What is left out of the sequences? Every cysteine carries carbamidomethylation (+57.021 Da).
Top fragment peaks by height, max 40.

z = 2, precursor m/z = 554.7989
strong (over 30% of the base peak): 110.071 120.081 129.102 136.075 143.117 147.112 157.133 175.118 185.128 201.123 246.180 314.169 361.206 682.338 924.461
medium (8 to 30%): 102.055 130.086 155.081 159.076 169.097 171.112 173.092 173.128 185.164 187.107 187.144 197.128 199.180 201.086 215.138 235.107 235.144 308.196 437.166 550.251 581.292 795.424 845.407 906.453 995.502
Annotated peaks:
y1 147.112
y2 246.180
y3 361.206
y5 581.292
y6 682.338
y7 795.424
y8 924.461
y9 995.502
b2 185.128
b3 314.169
y1-H2O 129.102
y1-NH3 130.086
y8-H2O 906.453
b8-H2O 845.407
a2 157.133
TG internal 159.076
AE-CO internal 173.092
LT-CO internal 187.144
LT-H2O internal 197.128
AE internal 201.086
LT internal 215.138
TGYD internal 437.166
imm. E 102.055
imm. Y 136.075
Top hit: LAELTGYDVK (99%)
Modifications: none
Molecular formula: C50H81N11O17
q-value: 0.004
Neutral mass: 1107.583 Da
Stretches of unproven order: G6-Y7

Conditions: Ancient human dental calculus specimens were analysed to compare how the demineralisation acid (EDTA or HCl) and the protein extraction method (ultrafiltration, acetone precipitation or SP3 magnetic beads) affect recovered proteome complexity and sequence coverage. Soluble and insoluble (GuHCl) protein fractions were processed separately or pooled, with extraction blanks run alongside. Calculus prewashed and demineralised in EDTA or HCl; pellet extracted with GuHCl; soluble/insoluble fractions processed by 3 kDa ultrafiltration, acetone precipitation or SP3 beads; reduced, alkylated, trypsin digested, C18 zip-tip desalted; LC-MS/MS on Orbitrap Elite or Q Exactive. Recorded for this sample: organism: Homo sapiens; material: ancient dental calculus; protein fraction: insoluble (GuHCl). The protease here was trypsin.